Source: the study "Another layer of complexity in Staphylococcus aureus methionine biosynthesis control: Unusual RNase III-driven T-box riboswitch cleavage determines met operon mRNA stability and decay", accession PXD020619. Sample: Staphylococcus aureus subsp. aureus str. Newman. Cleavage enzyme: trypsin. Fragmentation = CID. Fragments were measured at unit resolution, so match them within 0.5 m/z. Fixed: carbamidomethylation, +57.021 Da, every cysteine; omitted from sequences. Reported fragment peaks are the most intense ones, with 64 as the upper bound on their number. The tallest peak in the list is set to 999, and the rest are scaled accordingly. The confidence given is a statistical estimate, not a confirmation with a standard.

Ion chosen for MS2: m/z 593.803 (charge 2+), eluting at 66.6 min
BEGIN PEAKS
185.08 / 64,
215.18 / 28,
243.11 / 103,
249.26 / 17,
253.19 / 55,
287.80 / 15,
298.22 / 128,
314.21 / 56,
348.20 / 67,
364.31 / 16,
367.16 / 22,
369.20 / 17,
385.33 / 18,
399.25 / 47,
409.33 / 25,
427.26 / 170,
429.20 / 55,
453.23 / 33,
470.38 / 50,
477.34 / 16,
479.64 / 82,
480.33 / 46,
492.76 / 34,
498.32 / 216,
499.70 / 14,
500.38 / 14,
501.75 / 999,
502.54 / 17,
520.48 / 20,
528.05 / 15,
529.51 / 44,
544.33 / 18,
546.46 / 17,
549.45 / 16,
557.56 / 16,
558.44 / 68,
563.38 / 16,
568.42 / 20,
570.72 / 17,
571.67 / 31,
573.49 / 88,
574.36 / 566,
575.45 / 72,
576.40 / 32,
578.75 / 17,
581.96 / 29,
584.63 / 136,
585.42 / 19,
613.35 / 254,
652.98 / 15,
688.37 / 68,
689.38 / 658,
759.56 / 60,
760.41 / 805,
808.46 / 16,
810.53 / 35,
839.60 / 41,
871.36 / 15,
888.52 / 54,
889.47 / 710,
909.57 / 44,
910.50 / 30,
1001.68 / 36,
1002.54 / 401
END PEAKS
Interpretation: ALLEADPEYR[Label:13C(6)15N(4)]
Posterior probability: 99%
Not ruled out: nothing close
PTMs: a heavy SILAC label on R10; Theoretical neutral mass: 1185.5905 Da; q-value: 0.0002; Measured neutral mass: 1185.591 Da; Order taken from the database: P7-E8, Y9-R10
Explained peaks: {"y2": 348.20, "y4": 574.36, "y5": 689.38, "y6": 760.41, "y7": 889.47, "y8": 1002.54, "y8 2+": 501.75, "y9 2+": 558.44, "b3": 298.22, "b4": 427.26, "b5": 498.32, "b6": 613.35, "b4-H2O": 409.33, "b5-H2O": 480.33, "a4": 399.25, "a5": 470.38, "parent-H2O 2+": 584.63, "y4 M+1": 575.45}